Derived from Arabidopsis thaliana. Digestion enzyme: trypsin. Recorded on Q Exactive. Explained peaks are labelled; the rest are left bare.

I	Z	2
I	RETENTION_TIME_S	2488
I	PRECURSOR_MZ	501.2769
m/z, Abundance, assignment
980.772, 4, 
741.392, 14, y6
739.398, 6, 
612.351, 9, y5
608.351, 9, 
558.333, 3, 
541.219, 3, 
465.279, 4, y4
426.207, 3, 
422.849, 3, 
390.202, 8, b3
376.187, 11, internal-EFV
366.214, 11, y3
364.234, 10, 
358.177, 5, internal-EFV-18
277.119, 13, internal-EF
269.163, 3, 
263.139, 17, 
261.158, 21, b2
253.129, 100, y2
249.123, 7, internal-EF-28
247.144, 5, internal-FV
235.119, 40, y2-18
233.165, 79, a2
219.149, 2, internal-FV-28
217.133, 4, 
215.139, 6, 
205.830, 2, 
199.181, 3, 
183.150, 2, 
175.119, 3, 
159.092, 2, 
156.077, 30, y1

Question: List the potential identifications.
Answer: {"FLEFVLPH": "almost certain"}

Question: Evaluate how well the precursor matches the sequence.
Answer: The calculated m/z equals 501.2764; accordingly, the error equals +1.0 ppm.

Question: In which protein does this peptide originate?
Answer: NADPH-dependent oxidoreductase 2-alkenal reductase (AER, Q39172), residues 296 to 303 (shared; other genes: 1).